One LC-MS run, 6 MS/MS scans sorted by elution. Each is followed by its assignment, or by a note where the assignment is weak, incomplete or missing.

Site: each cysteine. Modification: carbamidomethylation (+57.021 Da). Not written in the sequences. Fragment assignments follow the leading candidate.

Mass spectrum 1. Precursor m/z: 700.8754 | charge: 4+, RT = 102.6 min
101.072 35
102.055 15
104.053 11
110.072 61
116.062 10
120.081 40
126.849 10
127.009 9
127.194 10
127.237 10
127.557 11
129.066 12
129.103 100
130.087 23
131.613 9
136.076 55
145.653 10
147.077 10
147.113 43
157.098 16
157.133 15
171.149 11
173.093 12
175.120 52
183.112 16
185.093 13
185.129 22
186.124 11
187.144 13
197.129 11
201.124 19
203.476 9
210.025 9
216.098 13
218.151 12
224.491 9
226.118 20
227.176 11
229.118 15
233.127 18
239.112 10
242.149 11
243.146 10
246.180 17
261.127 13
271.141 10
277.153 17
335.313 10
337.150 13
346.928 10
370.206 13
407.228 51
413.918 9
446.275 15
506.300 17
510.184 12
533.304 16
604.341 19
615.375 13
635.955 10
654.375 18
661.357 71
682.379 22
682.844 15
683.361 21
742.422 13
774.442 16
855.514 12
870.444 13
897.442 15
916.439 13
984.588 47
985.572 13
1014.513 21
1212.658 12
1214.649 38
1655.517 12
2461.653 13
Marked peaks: no assignments
Proposed sequence: unassigned
Neutral mass: 2799.472 Da

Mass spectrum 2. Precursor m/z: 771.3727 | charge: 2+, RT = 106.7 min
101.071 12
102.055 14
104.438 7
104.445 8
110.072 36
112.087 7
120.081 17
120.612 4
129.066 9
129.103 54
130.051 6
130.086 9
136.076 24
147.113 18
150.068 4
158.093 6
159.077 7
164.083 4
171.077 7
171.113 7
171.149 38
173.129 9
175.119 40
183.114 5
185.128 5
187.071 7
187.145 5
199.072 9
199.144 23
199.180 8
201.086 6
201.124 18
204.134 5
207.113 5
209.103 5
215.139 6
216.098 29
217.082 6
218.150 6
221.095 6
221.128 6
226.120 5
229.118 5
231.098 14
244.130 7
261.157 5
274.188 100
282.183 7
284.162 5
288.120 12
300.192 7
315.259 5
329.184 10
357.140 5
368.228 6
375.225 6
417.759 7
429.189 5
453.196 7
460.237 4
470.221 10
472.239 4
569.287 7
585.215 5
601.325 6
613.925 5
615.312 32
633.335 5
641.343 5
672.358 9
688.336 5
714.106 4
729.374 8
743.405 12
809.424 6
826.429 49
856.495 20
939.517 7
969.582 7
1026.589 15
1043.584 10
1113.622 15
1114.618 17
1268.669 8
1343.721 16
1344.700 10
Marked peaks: y1 +K = 147.113, y2 +N = 261.157, y6 = 729.374, y7 +P = 826.429, y8 +L = 939.517, b2 +EG = 187.071, y1-H2O = 129.103, y1-NH3 = 130.086, y2-NH3 = 244.130, b6-H2O = 585.215, a1 = 102.055, a2 = 159.077, a3 = 288.120
Proposed sequence: EGESEALPPEELNK (90%)
Mass error: +3.3 ppm
Explained intensity: 20%
Cleavages seen: 6 of 13
Protein match: Flagellar M-ring protein (fliF, A0ABR4RGE0)
Protein positions: 409-422
Neutral mass: 1540.731 Da
Probable co-eluting peptide: VVTESGILKPEDVR [z=2] - y1 = 175.119, b2 = 199.144, y2 = 274.188, b3 = 300.192, y5 = 615.312, y6 = 743.405, y9 = 1026.589, y10 = 1113.622, b12 = 1268.669, y12 = 1343.721

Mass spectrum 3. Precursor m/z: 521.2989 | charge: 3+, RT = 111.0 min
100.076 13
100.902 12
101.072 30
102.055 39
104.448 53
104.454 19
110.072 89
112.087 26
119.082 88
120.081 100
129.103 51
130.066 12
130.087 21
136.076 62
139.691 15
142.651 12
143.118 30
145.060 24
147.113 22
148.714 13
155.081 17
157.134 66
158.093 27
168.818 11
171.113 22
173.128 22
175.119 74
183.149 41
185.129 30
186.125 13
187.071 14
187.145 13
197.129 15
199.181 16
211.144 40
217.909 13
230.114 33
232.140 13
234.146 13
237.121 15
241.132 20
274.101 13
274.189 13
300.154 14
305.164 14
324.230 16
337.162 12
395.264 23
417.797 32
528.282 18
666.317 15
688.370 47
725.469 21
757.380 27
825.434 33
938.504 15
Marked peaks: y1 +R = 175.119, y8 = 688.370, y9 +H = 825.434, b2 +TQ = 230.114, y1-NH3 = 158.093, internal PII = 324.230, internal PIIA = 395.264, immonium Q = 101.072, immonium H = 110.072, immonium R-NH3 = 112.087
Proposed sequence: TQPIIAIHGGAGAISR (75%)
Neutral mass: 1560.875 Da

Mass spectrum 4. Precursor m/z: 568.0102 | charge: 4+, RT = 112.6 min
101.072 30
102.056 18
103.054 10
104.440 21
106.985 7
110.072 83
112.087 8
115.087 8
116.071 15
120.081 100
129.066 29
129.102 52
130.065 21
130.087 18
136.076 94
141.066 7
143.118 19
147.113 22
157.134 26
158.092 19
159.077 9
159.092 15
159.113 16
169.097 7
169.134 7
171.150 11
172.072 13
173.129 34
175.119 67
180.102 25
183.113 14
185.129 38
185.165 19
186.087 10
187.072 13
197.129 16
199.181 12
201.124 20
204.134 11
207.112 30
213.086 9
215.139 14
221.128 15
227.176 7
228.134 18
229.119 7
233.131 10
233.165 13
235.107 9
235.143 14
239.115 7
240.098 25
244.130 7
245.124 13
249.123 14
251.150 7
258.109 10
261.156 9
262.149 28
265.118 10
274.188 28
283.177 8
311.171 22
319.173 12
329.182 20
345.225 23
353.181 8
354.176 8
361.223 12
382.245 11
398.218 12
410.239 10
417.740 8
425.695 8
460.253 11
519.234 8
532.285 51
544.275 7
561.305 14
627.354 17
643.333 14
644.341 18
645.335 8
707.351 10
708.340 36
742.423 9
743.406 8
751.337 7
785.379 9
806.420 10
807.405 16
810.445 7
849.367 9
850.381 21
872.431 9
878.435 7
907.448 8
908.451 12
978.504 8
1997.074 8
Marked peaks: y1 +R = 175.119, y2 +S = 262.149, y3 +V = 361.223, y5 +GN = 532.285, b2 +FL = 261.156, b3 +H = 398.218, y1-NH3 = 158.092, y2-NH3 = 245.124, a2 = 233.165, immonium Q = 101.072, immonium E = 102.056, immonium H = 110.072, immonium R-NH3 = 112.087, immonium F = 120.081, immonium W = 159.092
Proposed sequence: FLHQDGWHECLDAQGNVSR (80%)
Neutral mass: 2268.012 Da

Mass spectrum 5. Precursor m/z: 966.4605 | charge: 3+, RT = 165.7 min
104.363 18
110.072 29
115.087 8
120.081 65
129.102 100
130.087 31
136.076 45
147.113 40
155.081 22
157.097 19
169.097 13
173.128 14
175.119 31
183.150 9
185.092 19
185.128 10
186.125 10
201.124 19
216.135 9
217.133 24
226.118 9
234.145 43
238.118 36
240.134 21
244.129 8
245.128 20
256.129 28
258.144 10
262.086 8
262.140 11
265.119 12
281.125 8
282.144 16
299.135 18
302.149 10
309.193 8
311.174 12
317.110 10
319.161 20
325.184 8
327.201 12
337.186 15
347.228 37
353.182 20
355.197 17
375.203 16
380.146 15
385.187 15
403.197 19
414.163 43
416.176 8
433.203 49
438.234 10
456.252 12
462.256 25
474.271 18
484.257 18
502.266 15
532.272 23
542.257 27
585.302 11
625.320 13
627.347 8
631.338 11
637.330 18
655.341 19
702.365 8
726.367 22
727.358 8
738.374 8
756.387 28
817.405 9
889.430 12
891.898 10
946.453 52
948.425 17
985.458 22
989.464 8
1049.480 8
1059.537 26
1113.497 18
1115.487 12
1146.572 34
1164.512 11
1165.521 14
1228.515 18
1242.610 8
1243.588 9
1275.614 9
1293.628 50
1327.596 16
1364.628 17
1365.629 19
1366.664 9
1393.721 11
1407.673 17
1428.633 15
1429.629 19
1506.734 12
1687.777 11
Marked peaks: no assignments
Proposed sequence: unassigned
Neutral mass: 2896.360 Da
Several fragments fit a peptide of similar m/z: FPGTVTVDGDYM[Oxidation]VVNGDK [z=2] - y1 = 147.113, b2 = 245.128, y2 = 262.140, b3 = 302.149, y3 = 319.161, b4 = 403.197, y4 = 433.203, b5 = 502.266, y5 = 532.272, y6 = 631.338, b8 = 817.405, b10 = 989.464, y11 = 1228.515, y13 = 1428.633

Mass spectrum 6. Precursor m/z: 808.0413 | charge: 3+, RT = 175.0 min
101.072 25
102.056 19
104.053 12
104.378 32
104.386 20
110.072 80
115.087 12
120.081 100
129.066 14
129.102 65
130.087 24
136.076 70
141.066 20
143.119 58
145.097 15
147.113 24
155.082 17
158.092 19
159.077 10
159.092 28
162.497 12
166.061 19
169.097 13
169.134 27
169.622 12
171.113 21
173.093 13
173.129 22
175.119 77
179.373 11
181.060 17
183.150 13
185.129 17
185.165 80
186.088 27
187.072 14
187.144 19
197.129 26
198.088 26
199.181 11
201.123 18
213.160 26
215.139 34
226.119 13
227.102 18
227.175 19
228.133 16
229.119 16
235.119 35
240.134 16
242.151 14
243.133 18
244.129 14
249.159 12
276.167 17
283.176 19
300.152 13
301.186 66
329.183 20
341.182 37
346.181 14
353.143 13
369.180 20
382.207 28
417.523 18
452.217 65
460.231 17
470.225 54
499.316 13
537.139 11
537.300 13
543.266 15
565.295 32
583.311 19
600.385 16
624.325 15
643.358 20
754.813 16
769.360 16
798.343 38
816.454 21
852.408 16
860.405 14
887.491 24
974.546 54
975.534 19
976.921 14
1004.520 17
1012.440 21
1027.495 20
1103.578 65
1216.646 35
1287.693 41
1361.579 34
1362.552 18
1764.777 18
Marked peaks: no assignments
Proposed sequence: not identified
Neutral mass: 2421.102 Da
Several fragments fit a peptide of similar m/z: GTGIALESATDLQAIR [z=2] - b2 = 159.077, y1 = 175.119, b4 = 329.183, y5 = 600.385, y7 = 816.454, y8 = 887.491, y11 = 1216.646, y12 = 1287.693

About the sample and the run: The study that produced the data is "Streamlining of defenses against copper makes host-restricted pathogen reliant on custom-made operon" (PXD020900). In terms of species, the sample is from Bordetella bronchiseptica. The study examines how Bordetella species cope with copper excess. Bacteria grown in Stainer-Scholte medium with or without 2 mM CuSO4 were analysed by shotgun proteomics of soluble and insoluble fractions to find copper-induced proteins. French press lysis; ultracentrifugation into soluble and insoluble fractions; short SDS-PAGE stacking, one gel slice per sample, in-gel trypsin digestion; nanoLC C18 500 mm, 170 min gradient; Q Exactive HCD top-15 DDA. Sample details: material: cells; medium: Stainer-Scholte medium. Digested with trypsin. The experiment used Q Exactive as its mass spectrometer.